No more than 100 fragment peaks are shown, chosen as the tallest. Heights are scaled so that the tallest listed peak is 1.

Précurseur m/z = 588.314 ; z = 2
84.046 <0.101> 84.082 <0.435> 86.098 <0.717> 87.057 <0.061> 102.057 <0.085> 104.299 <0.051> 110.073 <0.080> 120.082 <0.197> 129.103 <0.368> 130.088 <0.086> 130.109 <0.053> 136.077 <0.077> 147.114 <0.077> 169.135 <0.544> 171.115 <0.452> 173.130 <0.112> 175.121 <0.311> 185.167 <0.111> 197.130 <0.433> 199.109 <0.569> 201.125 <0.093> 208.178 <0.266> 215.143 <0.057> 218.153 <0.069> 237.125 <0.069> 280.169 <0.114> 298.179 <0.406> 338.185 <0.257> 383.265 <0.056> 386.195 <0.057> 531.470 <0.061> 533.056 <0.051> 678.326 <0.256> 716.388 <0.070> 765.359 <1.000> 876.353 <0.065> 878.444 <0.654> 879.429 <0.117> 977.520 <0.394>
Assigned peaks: none
Possible peptides: no confident match
Precursor neutral mass: 1174.613 Da

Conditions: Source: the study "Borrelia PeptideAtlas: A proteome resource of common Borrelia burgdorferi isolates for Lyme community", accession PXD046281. The specimen is from Borreliella burgdorferi. Recorded for this sample: strain: B31; time: stationary phase; method: Q Exactive.